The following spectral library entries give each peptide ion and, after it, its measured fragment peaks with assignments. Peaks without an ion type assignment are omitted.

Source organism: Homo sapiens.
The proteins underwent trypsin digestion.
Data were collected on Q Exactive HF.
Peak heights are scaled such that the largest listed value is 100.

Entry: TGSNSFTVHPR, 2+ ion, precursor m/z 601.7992
- 110.071 10.6 Imm-H
- 120.081 19.0 Imm-F
- 131.082 12.6 a2
- 158.092 12.1 y1-17
- 159.077 43.6 b2
- 175.119 80.7 y1
- 202.081 14.2 internal SN
- 228.097 9.4 b3-18
- 255.144 10.8 y2-17
- 272.172 100.0 y2
- 409.231 54.2 y3
- 508.304 13.3 y4
- 609.348 58.5 y5
- 756.415 48.6 y6
- 843.445 40.9 y7
- 957.482 12.0 y8
Chance of being right: 99%